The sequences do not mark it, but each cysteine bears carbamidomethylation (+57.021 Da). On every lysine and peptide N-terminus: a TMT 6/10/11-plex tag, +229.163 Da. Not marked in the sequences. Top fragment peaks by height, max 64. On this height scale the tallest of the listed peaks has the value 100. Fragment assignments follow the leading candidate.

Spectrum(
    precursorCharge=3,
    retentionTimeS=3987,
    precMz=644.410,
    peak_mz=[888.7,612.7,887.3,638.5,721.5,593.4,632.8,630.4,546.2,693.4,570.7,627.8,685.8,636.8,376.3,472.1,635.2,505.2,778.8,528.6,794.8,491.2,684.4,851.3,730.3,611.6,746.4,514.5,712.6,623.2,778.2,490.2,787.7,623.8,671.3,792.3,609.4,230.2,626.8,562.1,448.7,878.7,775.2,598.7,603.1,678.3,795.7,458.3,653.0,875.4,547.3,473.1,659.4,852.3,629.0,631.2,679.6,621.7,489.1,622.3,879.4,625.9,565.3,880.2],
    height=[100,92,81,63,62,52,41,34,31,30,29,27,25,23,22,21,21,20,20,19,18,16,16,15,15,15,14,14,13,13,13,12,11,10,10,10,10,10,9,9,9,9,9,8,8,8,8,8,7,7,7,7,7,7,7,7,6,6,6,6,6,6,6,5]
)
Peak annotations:
ion	m/z
y1	376.3
y2	489.1
b5 2+	528.6
y3	546.2
y3 iso1	547.3
b6 2+	593.4
b7 2+	636.8
prec-H2O 3+	638.5
y4	659.4
b8 2+	693.4
b9 2+ or y9-H2O 2+	721.5
y9 2+	730.3
y5	746.4
y10 2+	794.8
y6	875.4
Plausible peptides:
1. IENKIESIGLK (0.99)
Chemical formula: C79[13C]12H158N17[15N]3O24
Intensity explained: 31%
Cleavages seen: 8 of 10
Precursor neutral mass: 1930.208 Da

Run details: The sample comes from Mus musculus. Proteins were subjected to digestion with trypsin. Fragment ions were generated by CID. Expect fragment mass errors of up to 0.5 m/z.